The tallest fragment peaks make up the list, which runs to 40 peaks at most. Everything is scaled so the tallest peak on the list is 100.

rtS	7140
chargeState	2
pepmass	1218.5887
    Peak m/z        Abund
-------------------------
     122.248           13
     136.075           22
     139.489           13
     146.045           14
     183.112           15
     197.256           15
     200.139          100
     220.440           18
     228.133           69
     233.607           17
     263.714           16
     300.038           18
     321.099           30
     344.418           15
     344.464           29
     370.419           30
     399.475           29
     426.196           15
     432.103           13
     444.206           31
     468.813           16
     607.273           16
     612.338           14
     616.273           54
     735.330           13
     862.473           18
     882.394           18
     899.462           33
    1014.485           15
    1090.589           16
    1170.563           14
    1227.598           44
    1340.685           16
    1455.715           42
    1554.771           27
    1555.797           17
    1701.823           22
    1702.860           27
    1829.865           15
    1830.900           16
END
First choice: NLTDYGAFVDLGGVDGLLHITDM
ID confidence: confident, 99%
Modifications: none
Chemical formula: C108H166N26O36S
Matched intensity: 57%
Cleavages seen: 12 of 22
Source protein: Small ribosomal subunit protein bS1 (rpsA, P0AG69)
Order not shown by the fragments: N1-L2, T3-D4, G6-A7, G13-V14, G16-L18, H19-M23
Peak labels: 616.273 -> y5, 899.462 -> y8, 1014.485 -> y9, 1170.563 -> y11, 1227.598 -> y12, 1340.685 -> y13, 1455.715 -> y14, 1554.771 -> y15, 1701.823 -> y16, 228.133 -> b2, 444.206 -> b4, 607.273 -> b5, 735.330 -> b7, 882.394 -> b8, 426.196 -> b4-H2O, 200.139 -> a2, 136.075 -> imm. Y

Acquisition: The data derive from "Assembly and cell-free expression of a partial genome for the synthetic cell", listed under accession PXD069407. Recorded for this sample: material: cell-free expression reaction (PURE system); time: 16 h at 37 °C; extract: tryptic digest. Protease used: trypsin. For these measurements the instrument was Q Exactive.